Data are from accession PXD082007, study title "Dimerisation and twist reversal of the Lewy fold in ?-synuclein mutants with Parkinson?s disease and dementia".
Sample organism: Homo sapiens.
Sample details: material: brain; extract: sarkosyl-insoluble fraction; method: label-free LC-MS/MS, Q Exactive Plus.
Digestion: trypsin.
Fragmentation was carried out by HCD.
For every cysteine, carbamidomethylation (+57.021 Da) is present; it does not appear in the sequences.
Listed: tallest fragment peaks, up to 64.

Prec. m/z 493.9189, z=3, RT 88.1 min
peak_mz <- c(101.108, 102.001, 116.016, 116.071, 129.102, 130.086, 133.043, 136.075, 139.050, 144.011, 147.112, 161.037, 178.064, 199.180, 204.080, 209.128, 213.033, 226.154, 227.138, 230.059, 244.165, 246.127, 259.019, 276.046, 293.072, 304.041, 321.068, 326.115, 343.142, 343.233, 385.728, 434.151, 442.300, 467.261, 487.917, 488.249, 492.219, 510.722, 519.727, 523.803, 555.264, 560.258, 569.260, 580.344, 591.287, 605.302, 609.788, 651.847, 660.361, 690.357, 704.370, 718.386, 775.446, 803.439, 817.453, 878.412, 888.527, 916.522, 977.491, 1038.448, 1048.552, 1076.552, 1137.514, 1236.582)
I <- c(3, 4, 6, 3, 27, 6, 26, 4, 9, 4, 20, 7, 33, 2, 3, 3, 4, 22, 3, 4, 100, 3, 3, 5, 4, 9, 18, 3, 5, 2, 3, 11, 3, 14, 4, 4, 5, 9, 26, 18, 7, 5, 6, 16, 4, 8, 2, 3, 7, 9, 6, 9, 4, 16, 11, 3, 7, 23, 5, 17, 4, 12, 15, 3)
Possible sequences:
1. CCLLYRGDVVPK | 0.99
Modified residues: only the fixed ones
Molecular formula: C64H106N18O18S2
Precursor mass error: -1.7 ppm
Share of listed intensity explained: 63%
Bond coverage: 9 of 11
Measured neutral mass: 1478.735 Da
Specificity: one end was not made by the enzyme
Order not shown by the fragments: R6-D8
Fragment annotation: y1 147.112; y2 244.165; y3 343.233; y4 442.300; y7^2 385.728; y8^2 467.261; y9^2 523.803; y10^2 580.344; y11^2 660.361; b2 321.068; b3 434.151; b8 1038.448; b8^2 519.727; b9 1137.514; b9^2 569.260; b10 1236.582; y1-18 129.102; y1-17 130.086; y2-18 226.154; y2-17 227.138; y11-17^2 651.847; b8-18^2 510.722; b9-18^2 560.258; b10-18^2 609.788; a1 133.043; a2 293.072; p-18^3 487.917; internal YRGD 492.219; imm(K) 101.108; imm(Y) 136.075; p-18^3 M+1 488.249